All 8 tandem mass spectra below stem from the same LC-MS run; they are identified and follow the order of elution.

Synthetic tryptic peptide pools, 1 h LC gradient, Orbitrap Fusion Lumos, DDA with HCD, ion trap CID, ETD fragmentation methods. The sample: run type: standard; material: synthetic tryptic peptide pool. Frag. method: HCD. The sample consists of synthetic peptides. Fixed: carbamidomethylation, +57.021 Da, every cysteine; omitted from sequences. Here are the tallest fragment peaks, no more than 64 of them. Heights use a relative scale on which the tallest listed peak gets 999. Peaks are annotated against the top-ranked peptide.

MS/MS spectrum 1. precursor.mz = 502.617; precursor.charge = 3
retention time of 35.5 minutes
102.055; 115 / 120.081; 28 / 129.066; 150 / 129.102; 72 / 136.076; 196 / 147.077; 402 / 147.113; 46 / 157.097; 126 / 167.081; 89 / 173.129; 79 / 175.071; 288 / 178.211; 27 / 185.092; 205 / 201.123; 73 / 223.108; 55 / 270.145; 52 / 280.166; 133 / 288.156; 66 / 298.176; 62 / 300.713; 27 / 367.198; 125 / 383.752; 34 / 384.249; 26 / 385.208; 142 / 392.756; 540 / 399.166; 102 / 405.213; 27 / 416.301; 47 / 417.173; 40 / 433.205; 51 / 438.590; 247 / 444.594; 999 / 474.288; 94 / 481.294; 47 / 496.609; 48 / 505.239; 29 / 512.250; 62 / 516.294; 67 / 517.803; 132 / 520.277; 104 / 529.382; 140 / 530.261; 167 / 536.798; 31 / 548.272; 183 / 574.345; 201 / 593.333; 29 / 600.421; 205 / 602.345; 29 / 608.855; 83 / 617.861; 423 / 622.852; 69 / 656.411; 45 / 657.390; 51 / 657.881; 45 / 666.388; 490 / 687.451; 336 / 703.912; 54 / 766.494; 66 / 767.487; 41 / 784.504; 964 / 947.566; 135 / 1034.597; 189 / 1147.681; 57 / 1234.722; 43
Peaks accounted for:
129.102 → y1-H2O
136.076 → imm(Y)
147.077 → a2
147.113 → y1
157.097 → SP-CO internal
167.081 → SP-H2O internal
173.129 → SL-CO internal
175.071 → b2
185.092 → SP internal
201.123 → SL internal
270.145 → SLS-H2O internal
280.166 → PSL-H2O internal
288.156 → SLS internal
298.176 → PSL internal
300.713 → y5^2+
383.752 → y7-H2O^2+
384.249 → y7-H2O^2+ M+1
385.208 → SPSL internal
392.756 → y7^2+
416.301 → y3
444.594 → y12^3+
474.288 → y8^2+
496.609 → parent-H2O^3+
517.803 → y9^2+
529.382 → y4
548.272 → PSLSY internal
574.345 → y10^2+
600.421 → y5
608.855 → y11-H2O^2+
617.861 → y11^2+
657.881 → y12-NH3^2+
666.388 → y12^2+
687.451 → y6
766.494 → y7-H2O
767.487 → y7-H2O M+1
784.504 → y7
947.566 → y8
1034.597 → y9
1147.681 → y10
1234.722 → y11
Call: SSPSLSYPSALRLK (0.99)
Modifications: none
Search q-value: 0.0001

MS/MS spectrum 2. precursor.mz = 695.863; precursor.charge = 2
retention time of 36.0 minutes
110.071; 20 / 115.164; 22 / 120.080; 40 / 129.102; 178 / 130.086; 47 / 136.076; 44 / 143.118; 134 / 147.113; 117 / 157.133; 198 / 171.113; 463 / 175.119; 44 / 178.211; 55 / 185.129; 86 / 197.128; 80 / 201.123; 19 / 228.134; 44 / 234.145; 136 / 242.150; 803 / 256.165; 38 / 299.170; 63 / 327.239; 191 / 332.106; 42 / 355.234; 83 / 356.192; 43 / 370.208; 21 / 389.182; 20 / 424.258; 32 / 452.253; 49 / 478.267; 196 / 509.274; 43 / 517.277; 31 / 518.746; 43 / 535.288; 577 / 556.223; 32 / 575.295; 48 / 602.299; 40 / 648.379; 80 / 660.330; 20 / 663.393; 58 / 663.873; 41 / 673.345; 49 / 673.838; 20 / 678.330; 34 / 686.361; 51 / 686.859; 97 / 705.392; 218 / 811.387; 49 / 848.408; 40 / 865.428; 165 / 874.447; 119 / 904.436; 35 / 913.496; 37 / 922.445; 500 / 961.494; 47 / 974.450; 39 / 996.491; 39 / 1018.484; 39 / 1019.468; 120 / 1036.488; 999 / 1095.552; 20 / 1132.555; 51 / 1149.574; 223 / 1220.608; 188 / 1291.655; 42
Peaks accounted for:
120.080 → imm(F)
129.102 → y1-H2O
130.086 → y1-NH3
143.118 → a2
147.113 → y1
157.133 → AI-CO internal
171.113 → b2
185.129 → AI internal
228.134 → IN internal
234.145 → y2
242.150 → b3
256.165 → AAI internal
299.170 → AIN internal
327.239 → a4
332.106 → NGC internal
355.234 → b4
356.192 → AING internal
370.208 → AAIN internal
389.182 → GPFS internal
452.253 → b5-NH3
478.267 → y4
509.274 → b6-NH3
517.277 → y5-H2O
518.746 → y10^2+
535.288 → y5
575.295 → y11^2+
602.299 → y12-NH3^2+
648.379 → y6
686.859 → parent-H2O^2+
705.392 → y7
865.428 → y8
904.436 → y9-H2O
922.445 → y9
1018.484 → y10-H2O
1019.468 → y10-NH3
1036.488 → y10
1132.555 → y11-NH3
1149.574 → y11
1220.608 → y12
1291.655 → y13
Call: VAAINGCGIGPFSK (0.99)
Modifications: only the fixed ones
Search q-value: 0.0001

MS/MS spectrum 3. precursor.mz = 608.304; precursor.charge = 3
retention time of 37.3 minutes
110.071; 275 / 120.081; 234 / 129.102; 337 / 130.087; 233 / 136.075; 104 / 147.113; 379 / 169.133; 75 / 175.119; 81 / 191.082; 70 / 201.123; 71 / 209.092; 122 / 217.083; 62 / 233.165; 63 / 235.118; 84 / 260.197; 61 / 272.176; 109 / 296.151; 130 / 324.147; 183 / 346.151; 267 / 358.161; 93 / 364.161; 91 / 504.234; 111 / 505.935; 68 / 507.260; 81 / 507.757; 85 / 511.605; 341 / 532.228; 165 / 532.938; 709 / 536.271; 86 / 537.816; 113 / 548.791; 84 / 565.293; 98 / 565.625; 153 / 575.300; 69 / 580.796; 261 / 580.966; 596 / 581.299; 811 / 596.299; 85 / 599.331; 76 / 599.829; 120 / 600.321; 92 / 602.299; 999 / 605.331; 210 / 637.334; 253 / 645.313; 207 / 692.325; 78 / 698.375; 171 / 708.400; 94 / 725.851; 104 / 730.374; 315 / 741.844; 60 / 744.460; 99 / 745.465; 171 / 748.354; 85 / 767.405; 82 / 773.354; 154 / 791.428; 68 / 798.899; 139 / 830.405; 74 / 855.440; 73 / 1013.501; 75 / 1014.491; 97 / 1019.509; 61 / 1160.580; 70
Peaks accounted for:
110.071 → imm(H)
120.081 → imm(F)
129.102 → y1-H2O
130.087 → y1-NH3
136.075 → imm(Y)
147.113 → y1
209.092 → b2-H2O
235.118 → PH internal
260.197 → y2
296.151 → HW-CO internal
324.147 → HW internal
346.151 → b3-H2O
364.161 → b3
507.260 → y8^2+
507.757 → y8^2+ M+1
532.228 → b4-H2O
532.938 → y12^3+
548.791 → y9-CH4SO^2+
565.293 → y13^3+
565.625 → y13^3+ M+1
580.796 → y9^2+
602.299 → parent-H2O^3+
605.331 → y10-CH4SO^2+
637.334 → y10^2+
645.313 → b5-H2O
698.375 → y11-CH4SO^2+
708.400 → y5
730.374 → y11^2+
773.354 → b12-H2O^2+
798.899 → y12^2+
855.440 → y6
1013.501 → y8
1160.580 → y9
Call: EPHWLFGTM(+15.99)ERYLK (0.99)
Modifications: oxidation on M9
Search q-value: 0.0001

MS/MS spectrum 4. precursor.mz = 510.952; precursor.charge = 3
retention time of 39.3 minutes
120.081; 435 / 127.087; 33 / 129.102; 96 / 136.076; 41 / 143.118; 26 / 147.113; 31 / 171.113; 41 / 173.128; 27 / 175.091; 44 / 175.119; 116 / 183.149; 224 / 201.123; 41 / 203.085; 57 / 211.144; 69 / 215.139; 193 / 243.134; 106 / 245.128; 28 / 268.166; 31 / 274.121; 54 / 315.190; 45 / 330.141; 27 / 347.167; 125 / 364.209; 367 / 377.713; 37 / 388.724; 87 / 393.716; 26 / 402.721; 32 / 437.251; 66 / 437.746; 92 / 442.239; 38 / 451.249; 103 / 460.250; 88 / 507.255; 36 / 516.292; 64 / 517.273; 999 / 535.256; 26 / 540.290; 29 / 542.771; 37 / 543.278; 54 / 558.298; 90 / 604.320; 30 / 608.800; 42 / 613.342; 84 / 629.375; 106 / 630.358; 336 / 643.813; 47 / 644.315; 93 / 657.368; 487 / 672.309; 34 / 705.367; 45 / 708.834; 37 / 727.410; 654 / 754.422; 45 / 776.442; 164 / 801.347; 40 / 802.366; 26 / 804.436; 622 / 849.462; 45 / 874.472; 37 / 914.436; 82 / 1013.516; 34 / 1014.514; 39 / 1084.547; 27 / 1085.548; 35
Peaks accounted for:
120.081 → imm(F)
143.118 → IG-CO internal
171.113 → IG internal
173.128 → VT-CO internal
175.119 → y1
183.149 → PI-CO internal
201.123 → VT internal
211.144 → PI internal
245.128 → FP internal
268.166 → PIG internal
330.141 → y3-NH3
347.167 → y3
364.209 → y7^2+
393.716 → b7-H2O^2+
402.721 → b7^2+
437.746 → y8^2+
442.239 → y4-H2O
451.249 → b8^2+
460.250 → y4
517.273 → y5
540.290 → b5-H2O
558.298 → b5
629.375 → a6
630.358 → y6
657.368 → b6
727.410 → y7
776.442 → a7
804.436 → b7
874.472 → y8
Call: SNRVTVFPIGIGDR (0.99)
Modifications: none
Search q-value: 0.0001

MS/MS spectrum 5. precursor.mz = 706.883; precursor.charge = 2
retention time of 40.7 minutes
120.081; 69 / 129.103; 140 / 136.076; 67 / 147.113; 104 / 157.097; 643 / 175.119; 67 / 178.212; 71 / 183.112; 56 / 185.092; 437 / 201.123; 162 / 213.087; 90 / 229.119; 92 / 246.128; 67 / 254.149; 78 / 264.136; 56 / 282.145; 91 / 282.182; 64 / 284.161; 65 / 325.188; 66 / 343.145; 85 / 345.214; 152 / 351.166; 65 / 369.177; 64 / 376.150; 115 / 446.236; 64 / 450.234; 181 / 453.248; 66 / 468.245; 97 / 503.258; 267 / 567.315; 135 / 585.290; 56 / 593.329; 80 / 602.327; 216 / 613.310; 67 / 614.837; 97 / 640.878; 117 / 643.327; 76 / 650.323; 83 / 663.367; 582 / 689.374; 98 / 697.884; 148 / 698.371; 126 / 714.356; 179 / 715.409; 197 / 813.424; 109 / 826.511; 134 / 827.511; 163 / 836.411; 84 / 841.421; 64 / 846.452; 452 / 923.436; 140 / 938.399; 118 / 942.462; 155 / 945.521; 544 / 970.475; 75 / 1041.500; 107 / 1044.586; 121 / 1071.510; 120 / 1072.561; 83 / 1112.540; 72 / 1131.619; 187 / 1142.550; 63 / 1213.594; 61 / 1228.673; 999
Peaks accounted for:
157.097 → a2
175.119 → y1
185.092 → b2
254.149 → a3
264.136 → b3-H2O
282.145 → b3
284.161 → PSV internal
351.166 → b4-H2O
369.177 → b4
446.236 → y4
450.234 → b5-H2O
468.245 → b5
503.258 → y5
567.315 → b6
602.327 → y6
614.837 → y12^2+
663.367 → y13^2+
697.884 → parent-H2O^2+
715.409 → y7
846.452 → y8
945.521 → y9
1044.586 → y10
1131.619 → y11
1228.673 → y12
Call: SPPSVVMLVGSSPR (0.99)
Modifications: none
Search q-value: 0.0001

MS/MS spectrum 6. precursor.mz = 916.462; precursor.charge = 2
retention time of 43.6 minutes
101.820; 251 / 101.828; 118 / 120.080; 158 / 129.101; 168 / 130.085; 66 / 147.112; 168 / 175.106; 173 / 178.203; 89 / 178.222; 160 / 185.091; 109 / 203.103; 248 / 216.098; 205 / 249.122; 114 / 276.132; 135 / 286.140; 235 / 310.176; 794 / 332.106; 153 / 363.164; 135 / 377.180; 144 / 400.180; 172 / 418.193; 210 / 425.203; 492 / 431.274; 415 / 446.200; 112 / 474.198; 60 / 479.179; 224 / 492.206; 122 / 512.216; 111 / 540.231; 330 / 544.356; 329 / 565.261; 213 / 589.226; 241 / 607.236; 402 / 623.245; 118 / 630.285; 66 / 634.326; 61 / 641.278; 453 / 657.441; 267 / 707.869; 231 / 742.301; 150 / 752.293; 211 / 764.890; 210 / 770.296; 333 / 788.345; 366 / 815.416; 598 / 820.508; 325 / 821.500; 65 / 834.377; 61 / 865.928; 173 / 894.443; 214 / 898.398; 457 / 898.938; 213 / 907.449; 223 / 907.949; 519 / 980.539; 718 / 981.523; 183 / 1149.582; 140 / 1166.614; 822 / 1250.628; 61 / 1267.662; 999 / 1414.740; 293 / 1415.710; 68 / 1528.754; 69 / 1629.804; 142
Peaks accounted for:
120.080 → imm(F)
129.101 → y1-H2O
130.085 → y1-NH3
147.112 → y1
175.106 → a2
185.091 → b2-H2O
203.103 → b2
216.098 → TN internal
249.122 → FT internal
286.140 → b3-H2O
363.164 → TNF internal
400.180 → b4-H2O
418.193 → b4
431.274 → y3
544.356 → y4
565.261 → b5
657.441 → y5
707.869 → y10^2+
764.890 → y11^2+
815.416 → y12^2+
820.508 → y6
821.500 → y6 M+1
834.377 → b7-H2O
865.928 → y13^2+
907.449 → parent-H2O^2+
907.949 → parent-NH3^2+
980.539 → y7
1149.582 → y8-NH3
1166.614 → y8
1250.628 → y9-NH3
1267.662 → y9
1414.740 → y10
1629.804 → y12
Call: TTTNFTWCYLLRQK (0.99)
Modifications: only the fixed ones
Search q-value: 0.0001

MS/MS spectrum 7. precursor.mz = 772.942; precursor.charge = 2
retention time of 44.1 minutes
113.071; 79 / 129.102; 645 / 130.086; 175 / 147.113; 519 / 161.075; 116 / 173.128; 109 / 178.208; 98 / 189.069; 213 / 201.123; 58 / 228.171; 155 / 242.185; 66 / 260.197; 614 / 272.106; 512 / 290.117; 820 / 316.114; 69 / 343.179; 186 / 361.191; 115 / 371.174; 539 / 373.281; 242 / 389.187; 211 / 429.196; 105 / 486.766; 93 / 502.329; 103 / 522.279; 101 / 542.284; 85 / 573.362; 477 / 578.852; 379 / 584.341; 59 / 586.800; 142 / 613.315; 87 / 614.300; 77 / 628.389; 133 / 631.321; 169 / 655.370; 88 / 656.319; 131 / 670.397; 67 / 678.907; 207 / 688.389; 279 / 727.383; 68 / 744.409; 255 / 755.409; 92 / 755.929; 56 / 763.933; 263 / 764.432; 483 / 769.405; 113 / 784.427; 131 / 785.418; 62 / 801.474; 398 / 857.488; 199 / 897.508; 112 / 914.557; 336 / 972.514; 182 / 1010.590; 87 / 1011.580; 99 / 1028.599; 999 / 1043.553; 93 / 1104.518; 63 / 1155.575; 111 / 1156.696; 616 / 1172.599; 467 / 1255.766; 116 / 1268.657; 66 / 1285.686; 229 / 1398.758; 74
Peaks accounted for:
129.102 → y1-H2O
130.086 → y1-NH3
147.113 → y1
161.075 → a2
173.128 → TV-CO internal
189.069 → b2
201.123 → TV internal
228.171 → VK internal
242.185 → y2-H2O
260.197 → y2
272.106 → b3-H2O
290.117 → b3
316.114 → DAE internal
361.191 → a4
371.174 → b4-H2O
373.281 → y3
389.187 → b4
429.196 → IDAE internal
486.766 → b9^2+
502.329 → y4
522.279 → b10^2+
573.362 → y5
578.852 → y10^2+
586.800 → b11^2+
613.315 → b6-H2O
614.300 → b6-NH3
628.389 → y11^2+
631.321 → b6
678.907 → y12^2+
688.389 → y6
727.383 → b7-NH3
744.409 → b7
763.933 → parent-H2O^2+
764.432 → parent-NH3^2+
801.474 → y7
857.488 → b8
914.557 → y8
972.514 → b9
1010.590 → y9-H2O
1011.580 → y9-NH3
1028.599 → y9
1043.553 → b10
1155.575 → b11-NH3
1156.696 → y10
1172.599 → b11
1255.766 → y11
1268.657 → b12-NH3
1285.686 → b12
1398.758 → b13
Call: GMTVKNLIDAEIIK (0.99)
Modifications: none
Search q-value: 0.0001

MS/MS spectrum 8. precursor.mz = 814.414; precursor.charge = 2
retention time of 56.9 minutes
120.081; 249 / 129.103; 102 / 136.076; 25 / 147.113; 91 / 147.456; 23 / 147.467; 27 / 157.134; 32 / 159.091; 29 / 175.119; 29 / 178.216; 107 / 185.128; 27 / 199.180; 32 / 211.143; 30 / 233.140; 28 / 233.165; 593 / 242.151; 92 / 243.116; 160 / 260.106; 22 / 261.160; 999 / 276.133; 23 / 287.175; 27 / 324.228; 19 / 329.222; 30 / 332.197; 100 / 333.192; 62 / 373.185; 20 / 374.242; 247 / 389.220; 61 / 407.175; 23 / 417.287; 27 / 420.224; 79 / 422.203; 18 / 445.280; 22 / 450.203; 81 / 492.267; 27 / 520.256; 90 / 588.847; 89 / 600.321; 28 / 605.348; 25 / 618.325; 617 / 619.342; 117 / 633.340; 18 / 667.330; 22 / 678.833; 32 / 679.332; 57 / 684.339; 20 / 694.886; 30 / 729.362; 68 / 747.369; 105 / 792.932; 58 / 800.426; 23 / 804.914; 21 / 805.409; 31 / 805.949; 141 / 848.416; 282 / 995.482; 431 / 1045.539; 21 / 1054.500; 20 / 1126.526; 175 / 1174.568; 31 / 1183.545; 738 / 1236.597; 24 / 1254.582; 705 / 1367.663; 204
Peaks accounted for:
120.081 → imm(F)
129.103 → y1-H2O
147.113 → y1
157.134 → IA-CO internal
159.091 → imm(W)
185.128 → IA internal
233.165 → a2
242.151 → IAG internal
260.106 → AGM internal
261.160 → b2
333.192 → y2
373.185 → IAGM internal
374.242 → b3
407.175 → AGMF internal
417.287 → a4
420.224 → y3
445.280 → b4
605.348 → a6
618.325 → y5
633.340 → b6
684.339 → y12^2+
729.362 → y6-H2O
747.369 → y6
805.409 → parent-H2O^2+
848.416 → y7
995.482 → y8
1126.526 → y9
1183.545 → y10
1254.582 → y11
1367.663 → y12
Call: FLIAGMFTEPTSWK (0.99)
Modifications: none
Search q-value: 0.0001